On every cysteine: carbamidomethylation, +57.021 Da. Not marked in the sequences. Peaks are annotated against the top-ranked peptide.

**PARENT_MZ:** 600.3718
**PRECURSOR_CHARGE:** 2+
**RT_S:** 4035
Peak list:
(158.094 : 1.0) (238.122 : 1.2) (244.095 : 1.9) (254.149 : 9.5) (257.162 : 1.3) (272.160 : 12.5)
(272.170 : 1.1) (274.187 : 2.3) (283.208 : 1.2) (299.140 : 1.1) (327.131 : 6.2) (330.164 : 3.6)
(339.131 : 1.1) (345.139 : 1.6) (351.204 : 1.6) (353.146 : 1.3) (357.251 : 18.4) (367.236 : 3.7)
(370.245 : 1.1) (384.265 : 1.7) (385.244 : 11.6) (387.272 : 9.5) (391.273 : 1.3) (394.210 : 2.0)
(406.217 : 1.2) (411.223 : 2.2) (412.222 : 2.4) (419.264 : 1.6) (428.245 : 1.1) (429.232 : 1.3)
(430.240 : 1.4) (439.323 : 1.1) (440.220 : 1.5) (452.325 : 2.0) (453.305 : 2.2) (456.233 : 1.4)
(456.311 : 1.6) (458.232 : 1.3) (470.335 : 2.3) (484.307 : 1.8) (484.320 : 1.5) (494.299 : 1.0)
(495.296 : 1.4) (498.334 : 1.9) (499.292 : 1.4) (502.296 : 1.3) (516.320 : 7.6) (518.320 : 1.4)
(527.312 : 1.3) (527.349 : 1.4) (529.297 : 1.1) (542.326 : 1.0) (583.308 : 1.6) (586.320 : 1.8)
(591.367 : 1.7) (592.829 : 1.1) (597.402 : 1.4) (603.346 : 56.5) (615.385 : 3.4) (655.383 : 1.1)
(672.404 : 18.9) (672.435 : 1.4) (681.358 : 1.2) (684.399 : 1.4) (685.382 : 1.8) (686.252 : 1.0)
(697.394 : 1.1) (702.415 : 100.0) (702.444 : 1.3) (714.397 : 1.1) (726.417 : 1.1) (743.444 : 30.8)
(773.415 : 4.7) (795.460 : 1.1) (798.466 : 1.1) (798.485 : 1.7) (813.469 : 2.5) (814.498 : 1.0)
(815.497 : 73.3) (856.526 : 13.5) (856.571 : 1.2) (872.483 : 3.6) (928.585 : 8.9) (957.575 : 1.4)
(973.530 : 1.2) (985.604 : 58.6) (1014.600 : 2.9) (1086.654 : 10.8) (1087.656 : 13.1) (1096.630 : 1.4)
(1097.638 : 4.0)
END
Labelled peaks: 274.187: y2 | 387.272: y3 | 516.320: y4 | 603.346: y5 | 815.497: y7 | 928.585: y8 | 985.604: y9 | 1086.654: y10 | 272.160: b3 | 385.244: b4 | 484.307: b5 | 597.402: b6 | 813.469: b8 | 158.094: y1-NH3 | 257.162: y2-NH3 | 370.245: y3-NH3 | 499.292: y4-NH3 | 586.320: y5-NH3 | 798.466: y7-NH3 | 254.149: b3-H2O | 367.236: b4-H2O | 795.460: b8-H2O | 357.251: a4 | 591.367: precursor-H2O++ | 330.164: internal-ISE | 429.232: internal-VISE | 1087.656: y10 13C
Peptide: LTGLVISEIVR (99%)
Modified residues: none; Precursor mass error: +0.4 ppm; Matched intensity: 55%; Backbone bonds with an ion: 9 of 10; Measured neutral mass: 1198.729 Da

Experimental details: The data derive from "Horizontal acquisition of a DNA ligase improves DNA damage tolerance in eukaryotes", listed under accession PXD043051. This sample is of Adineta vaga origin. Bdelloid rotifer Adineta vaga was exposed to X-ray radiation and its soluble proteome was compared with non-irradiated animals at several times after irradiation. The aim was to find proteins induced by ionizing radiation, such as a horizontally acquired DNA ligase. Sample conditions: material: whole animal soluble protein extract. The enzyme used for digestion was trypsin. For these measurements the instrument was timsTOF Pro.